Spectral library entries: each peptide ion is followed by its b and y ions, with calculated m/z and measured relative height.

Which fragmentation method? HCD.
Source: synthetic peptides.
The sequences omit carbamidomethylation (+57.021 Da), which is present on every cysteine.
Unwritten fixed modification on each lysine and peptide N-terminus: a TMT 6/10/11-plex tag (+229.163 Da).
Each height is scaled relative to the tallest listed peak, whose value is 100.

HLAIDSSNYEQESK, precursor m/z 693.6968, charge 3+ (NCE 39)
picco 240.660 int. 11.0 (b(2)++)
picco 276.179 int. 30.0 (b(3)++)
picco 332.721 int. 14.0 (b(4)++)
picco 367.229 int. 46.0 (b(1)+)
picco 376.276 int. 44.0 (y(1)+)
picco 390.234 int. 60.0 (b(5)++)
picco 433.750 int. 18.0 (b(6)++)
picco 463.308 int. 100.0 (y(2)+)
picco 477.266 int. 5.0 (b(7)++)
picco 480.313 int. 48.0 (b(2)+)
picco 534.288 int. 11.0 (b(8)++)
picco 551.350 int. 90.0 (b(3)+)
picco 592.350 int. 63.0 (y(3)+)
picco 615.819 int. 13.0 (b(9)++)
picco 664.434 int. 38.0 (b(4)+)
picco 720.409 int. 54.0 (y(4)+)
picco 779.461 int. 49.0 (b(5)+)
picco 849.452 int. 32.0 (y(5)+)
picco 866.493 int. 11.0 (b(6)+)
picco 953.525 int. 9.0 (b(7)+)
picco 1012.515 int. 7.0 (y(6)+)
picco 1067.568 int. 30.0 (b(8)+)
picco 1230.632 int. 4.0 (b(9)+)

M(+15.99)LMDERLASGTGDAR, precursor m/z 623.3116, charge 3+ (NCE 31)
picco 175.119 int. 7.0 (y(1)+)
picco 246.156 int. 100.0 (y(2)+)
picco 377.206 int. 1.2 (b(1)+)
picco 502.268 int. 5.8 (y(10)++)
picco 511.254 int. 2.3 (b(6)++)
picco 566.789 int. 86.0 (y(11)++)
picco 567.796 int. 10.5 (b(7)++)
picco 576.274 int. 2.3 (y(6)+)
picco 621.330 int. 1.2 (b(3)+)
picco 624.302 int. 1.2 (y(12)++)
picco 663.306 int. 3.5 (y(7)+)
picco 734.343 int. 3.5 (y(8)+)
picco 736.357 int. 15.1 (b(4)+)
picco 746.365 int. 1.2 (y(14)++)
picco 811.889 int. 24.4 (b(13)++)
picco 847.427 int. 3.5 (y(9)+)

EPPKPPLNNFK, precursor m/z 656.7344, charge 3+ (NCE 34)
picco 359.213 int. 100.0 (b(1)+)
picco 376.276 int. 11.0 (y(1)+)
picco 455.792 int. 50.0 (b(4)++)
picco 481.287 int. 2.0 (y(6)++)
picco 504.318 int. 6.0 (b(5)++)
picco 523.344 int. 7.0 (y(2)+)
picco 529.813 int. 27.0 (y(7)++)
picco 609.387 int. 10.0 (b(7)++)
picco 637.387 int. 7.0 (y(3)+)
picco 666.408 int. 6.0 (b(8)++)
picco 708.442 int. 7.0 (y(8)++)
picco 723.429 int. 4.0 (b(9)++)
picco 751.430 int. 10.0 (y(4)+)
picco 756.969 int. 8.0 (y(9)++)
picco 796.964 int. 5.0 (b(10)++)
picco 805.495 int. 68.0 (y(10)++)
picco 864.514 int. 2.0 (y(5)+)
picco 910.576 int. 4.0 (b(4)+)
picco 961.567 int. 5.0 (y(6)+)
picco 1058.620 int. 18.0 (y(7)+)

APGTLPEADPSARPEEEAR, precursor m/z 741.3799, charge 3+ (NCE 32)
picco 175.119 int. 3.0 (y(1)+)
picco 246.156 int. 12.0 (y(2)+)
picco 301.207 int. 11.0 (b(1)+)
picco 375.199 int. 2.0 (y(3)+)
picco 504.241 int. 1.0 (y(4)+)
picco 556.329 int. 3.0 (b(4)+)
picco 571.283 int. 100.0 (y(10)++)
picco 664.315 int. 3.0 (y(12)++)
picco 669.413 int. 8.0 (b(5)+)
picco 730.337 int. 3.0 (y(6)+)
picco 777.363 int. 2.0 (y(14)++)
picco 895.509 int. 2.0 (b(7)+)
picco 924.470 int. 1.0 (b(16)++)
picco 961.466 int. 9.0 (y(18)++)
picco 988.992 int. 5.0 (b(17)++)
picco 1024.510 int. 1.0 (b(18)++)
picco 1081.573 int. 19.0 (b(9)+)
picco 1141.560 int. 2.0 (y(10)+)